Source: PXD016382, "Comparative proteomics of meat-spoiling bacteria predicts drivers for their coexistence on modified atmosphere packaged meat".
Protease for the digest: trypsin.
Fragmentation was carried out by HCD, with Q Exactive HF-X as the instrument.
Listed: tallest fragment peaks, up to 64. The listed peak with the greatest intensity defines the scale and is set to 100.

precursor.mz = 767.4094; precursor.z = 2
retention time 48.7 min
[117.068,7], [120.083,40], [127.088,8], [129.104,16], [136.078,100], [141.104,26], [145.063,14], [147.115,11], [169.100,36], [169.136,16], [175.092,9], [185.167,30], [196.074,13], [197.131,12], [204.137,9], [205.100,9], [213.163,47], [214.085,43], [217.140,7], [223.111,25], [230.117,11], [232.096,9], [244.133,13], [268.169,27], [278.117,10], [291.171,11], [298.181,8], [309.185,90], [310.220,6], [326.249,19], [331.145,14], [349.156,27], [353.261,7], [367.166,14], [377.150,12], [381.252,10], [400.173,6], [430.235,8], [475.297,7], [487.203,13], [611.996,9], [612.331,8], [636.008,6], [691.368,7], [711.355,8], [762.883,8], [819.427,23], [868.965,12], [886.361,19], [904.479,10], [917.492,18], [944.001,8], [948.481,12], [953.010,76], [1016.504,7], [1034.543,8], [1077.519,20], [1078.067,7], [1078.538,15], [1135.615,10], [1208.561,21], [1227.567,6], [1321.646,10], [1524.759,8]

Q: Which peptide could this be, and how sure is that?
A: VLLMEEQTDALSGK 99%

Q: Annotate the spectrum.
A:
ion	m/z
y1-H2O	129.10
y1	147.12
a2	185.17
y2	204.14
b2	213.16
y3	291.17
b3	326.25
y5	475.30
y7	691.37
y8	819.43
y9	948.48
y10	1077.52
y11	1208.56
y12	1321.65

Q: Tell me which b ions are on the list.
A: b2 and b3.

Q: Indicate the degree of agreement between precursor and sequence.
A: Theoretical m/z = 767.3951, thus error = +18.7 ppm.

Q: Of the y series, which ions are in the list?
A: y1, y2, y3, y5, y7, y8, y9, y10, y11 and y12.